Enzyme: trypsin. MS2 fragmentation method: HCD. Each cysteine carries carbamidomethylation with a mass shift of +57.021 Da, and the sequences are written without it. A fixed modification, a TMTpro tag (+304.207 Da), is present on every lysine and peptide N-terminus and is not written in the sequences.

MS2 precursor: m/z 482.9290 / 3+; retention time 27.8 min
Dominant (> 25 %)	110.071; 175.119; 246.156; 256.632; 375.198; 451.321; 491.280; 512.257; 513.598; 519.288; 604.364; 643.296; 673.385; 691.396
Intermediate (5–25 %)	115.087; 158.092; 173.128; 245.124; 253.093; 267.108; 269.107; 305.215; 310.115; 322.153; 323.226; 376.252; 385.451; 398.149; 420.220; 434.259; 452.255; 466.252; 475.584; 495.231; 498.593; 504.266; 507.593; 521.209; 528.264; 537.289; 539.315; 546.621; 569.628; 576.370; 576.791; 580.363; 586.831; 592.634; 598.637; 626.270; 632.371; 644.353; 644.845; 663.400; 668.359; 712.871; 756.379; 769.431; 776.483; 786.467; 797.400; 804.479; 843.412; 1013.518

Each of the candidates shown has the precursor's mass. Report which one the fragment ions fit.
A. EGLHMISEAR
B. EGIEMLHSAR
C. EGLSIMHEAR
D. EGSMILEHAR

C
Count the b and y ions that match: 8 for A, 7 for B, 15 for C and 7 for D.

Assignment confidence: very high, 99%
Peak assignments:
y1: 175.119
y2: 246.156
y3: 375.198
y4: 512.257
y4++: 256.632
y5: 643.296
y5++: 322.153
y6: 756.379
y7: 843.412
y9: 1013.518
b1: 434.259
b2: 491.280
b3: 604.364
b4: 691.396
b5: 804.479
y1-NH3: 158.092
y4-NH3: 495.231
y5-NH3: 626.270
b4-H2O: 673.385
b5-H2O: 786.467
a3: 576.370
a4: 663.400
a5: 776.483
internal HE: 267.108
internal MH: 269.107
internal MHE: 398.149
immonium H: 110.071
whole tag: 305.215